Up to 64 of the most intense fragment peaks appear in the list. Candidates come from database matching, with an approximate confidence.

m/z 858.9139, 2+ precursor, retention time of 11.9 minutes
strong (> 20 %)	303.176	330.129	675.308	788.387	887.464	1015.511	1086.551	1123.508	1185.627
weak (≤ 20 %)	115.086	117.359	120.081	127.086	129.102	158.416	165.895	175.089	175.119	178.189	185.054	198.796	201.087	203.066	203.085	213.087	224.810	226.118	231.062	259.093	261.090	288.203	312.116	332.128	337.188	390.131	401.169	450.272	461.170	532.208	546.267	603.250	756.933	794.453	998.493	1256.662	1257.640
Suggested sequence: AMEEAVAQVLEQDQR, probability 0.99
Precursor error: -0.9 ppm
Matched intensity: 71%
Bonds covered: 12 of 14
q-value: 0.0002
Observed mass: 1715.813 Da
Peak annotations:
y9	1086.551
y2	303.176
y6	788.387
y8	1015.511
y10	1185.627
y7	887.464
y5	675.308
EEA internal	330.129
a2	175.089
y11	1256.662
y4	546.267
b2	203.085
y8-NH3	998.493
b4	461.170
b5	532.208
b3	332.128
y1	175.119
MEE internal	390.131
EE internal	259.093
ME internal	261.090
EA internal	201.087

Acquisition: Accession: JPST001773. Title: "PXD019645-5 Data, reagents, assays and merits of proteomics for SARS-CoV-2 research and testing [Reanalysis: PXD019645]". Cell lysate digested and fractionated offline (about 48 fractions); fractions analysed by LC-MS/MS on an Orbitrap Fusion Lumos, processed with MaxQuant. The proteins were cleaved with trypsin. Spectrometer: Orbitrap Fusion Lumos.